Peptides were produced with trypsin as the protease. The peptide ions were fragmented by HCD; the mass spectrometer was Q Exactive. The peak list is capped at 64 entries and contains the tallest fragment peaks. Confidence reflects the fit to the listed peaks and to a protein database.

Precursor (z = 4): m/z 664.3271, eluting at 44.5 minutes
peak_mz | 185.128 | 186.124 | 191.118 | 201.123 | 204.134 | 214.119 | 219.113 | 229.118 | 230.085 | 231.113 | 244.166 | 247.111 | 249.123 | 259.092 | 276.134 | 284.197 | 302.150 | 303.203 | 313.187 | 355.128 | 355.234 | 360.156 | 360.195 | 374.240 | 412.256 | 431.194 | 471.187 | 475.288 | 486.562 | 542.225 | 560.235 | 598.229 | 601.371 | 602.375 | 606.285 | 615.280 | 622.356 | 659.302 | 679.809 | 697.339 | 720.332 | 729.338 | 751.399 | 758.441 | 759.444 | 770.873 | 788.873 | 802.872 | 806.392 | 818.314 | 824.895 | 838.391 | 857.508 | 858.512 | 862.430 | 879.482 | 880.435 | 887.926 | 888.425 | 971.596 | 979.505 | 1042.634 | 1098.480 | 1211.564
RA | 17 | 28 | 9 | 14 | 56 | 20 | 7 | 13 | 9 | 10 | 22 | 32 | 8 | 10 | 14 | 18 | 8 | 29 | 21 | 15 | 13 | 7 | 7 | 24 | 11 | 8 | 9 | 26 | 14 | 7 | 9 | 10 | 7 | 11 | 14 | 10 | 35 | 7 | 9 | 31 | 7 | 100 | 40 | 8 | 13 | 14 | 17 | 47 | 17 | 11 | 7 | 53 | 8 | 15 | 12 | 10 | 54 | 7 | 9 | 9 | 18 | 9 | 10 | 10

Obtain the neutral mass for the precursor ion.
M = (m/z − 1.00728) × 4 = 2653.279 Da.

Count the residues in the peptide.
A total of 24 residues.

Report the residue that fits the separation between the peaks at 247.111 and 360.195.
Gap 113.084: leucine or isoleucine (L/I), residue mass 113.084.

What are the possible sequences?
VM(ox)ISATHSRDDLDFAVEQ(deam)FTAVGK
Probability: 0.99
Other possibilities: -

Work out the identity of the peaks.
204.134 y2, 303.203 y3, 374.240 y4, 475.288 y5, 622.356 y6, 751.399 y7, 880.435 y8, 979.505 y9, 770.873 y14++, 247.111 b2, 360.195 b3, 615.280 b11++, 729.338 b13++, 486.562 b13+++, 802.872 b14++, 838.391 b15++, 887.926 b16++, 186.124 y2-H2O, 862.430 y8-H2O, 720.332 b13-H2O++, 191.118 int. FA-CO, 201.123 int. IS, 219.113 int. FA, 229.118 int. DL, 231.113 int. FT-H2O, 249.123 int. FT, 259.092 int. EQ(deam), 888.425 b16++ M+1

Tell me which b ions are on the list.
b2, b3, b11, b13, b14, b15 and b16.

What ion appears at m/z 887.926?
The signal at m/z 887.926 corresponds to b16++, namely the first 16 residues (VMISATHSRDDLDFAV), charge 2+.

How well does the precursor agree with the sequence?
Expected m/z 664.3246; deviation +3.7 ppm.